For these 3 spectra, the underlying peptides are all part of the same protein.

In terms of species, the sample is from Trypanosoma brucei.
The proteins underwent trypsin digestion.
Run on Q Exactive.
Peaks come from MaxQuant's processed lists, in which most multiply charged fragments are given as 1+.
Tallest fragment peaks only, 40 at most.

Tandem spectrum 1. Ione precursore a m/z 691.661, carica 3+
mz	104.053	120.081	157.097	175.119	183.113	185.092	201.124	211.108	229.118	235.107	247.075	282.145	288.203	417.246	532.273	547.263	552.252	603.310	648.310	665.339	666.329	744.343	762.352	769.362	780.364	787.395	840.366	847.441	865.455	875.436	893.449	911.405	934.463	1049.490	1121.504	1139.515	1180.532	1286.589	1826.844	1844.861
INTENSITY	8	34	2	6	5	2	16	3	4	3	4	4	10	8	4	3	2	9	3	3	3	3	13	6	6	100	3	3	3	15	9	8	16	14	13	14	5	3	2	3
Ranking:
  EVAAGHTNIMDFPSADEIR 0.99
Assigned peaks: y1 (175.119) | y2 (288.203) | y3 (417.246) | y4 (532.273) | y5 (603.310) | y7 (787.395) | y8 (934.463) | y9 (1049.490) | y10 (1180.532) | y17 (1844.861) | b2 (229.118) | b8 (780.364) | b9 (893.449) | b11 (1139.515) | b12 (1286.589) | y17-H2O (1826.844) | b2-H2O (211.108) | b3-H2O (282.145) | b6-H2O (547.263) | b7-H2O (648.310) | b8-H2O (762.352) | b9-H2O (875.436) | b11-H2O (1121.504) | a2 (201.124) | a9 (865.455) | int(PS-CO) (157.097) | int(PS) (185.092) | int(MD) (247.075) | imm. M (104.053) | imm. F (120.081)

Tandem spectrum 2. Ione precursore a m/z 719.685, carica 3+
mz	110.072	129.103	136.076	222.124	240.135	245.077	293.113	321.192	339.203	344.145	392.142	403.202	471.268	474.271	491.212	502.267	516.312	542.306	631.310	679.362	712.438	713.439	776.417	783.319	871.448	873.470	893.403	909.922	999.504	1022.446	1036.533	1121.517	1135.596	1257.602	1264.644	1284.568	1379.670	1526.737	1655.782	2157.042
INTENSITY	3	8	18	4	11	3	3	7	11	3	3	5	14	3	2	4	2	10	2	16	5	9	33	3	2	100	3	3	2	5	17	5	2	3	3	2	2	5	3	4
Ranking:
  [Gln->pyro-Glu]-QKVYEFDEVYPPHAPQAR 0.99
Assigned peaks: y4 (471.268) | y5 (542.306) | y6 (679.362) | y7 (776.417) | y8 (873.470) | y9 (1036.533) | y10 (1135.596) | y11 (1264.644) | y12 (1379.670) | y13 (1526.737) | y14 (1655.782) | y15(2+) (909.922) | b2 (240.135) | b3 (339.203) | b4 (502.267) | b5 (631.310) | b7 (893.403) | b8 (1022.446) | b9 (1121.517) | b10 (1284.568) | b2-H2O (222.124) | b3-H2O (321.192) | a4 (474.271) | prec (2157.042) | int(DE) (245.077) | int(YE) (293.113) | int(DEV) (344.145) | int(EFD) (392.142) | int(FDEV) (491.212) | imm. H (110.072) | imm. Y (136.076)

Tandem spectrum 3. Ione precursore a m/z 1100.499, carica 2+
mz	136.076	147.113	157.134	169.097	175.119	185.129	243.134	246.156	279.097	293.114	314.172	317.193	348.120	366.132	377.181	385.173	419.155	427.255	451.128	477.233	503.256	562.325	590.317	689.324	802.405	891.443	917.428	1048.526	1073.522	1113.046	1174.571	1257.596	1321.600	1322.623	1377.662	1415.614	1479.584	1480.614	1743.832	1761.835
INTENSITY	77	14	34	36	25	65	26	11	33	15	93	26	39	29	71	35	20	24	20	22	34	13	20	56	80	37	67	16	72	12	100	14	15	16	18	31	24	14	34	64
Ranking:
  ALELYEC[Carbamidomethyl]M[Oxidation]TGVDLGEGEAAR 0.99
Assigned peaks: y1 (175.119) | y2 (246.156) | y3 (317.193) | y5 (503.256) | y7 (689.324) | y8 (802.405) | y9 (917.428) | y11 (1073.522) | y12 (1174.571) | y13 (1321.600) | b2 (185.129) | b3 (314.172) | b4 (427.255) | b5 (590.317) | a2 (157.134) | a5 (562.325) | int(LE) (243.134) | int(YE) (293.114) | imm. Y (136.076)

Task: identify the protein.
Kinesin-like protein (Tb10.61.1750, Q388B7).

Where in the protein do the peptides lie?
ALELYECMTGVDLGEGEAAR (246-265), EVAAGHTNIMDFPSADEIR (503-521), QKVYEFDEVYPPHAPQAR (529-546).

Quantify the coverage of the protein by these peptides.
covered=57; length=820 residues; coverage=7%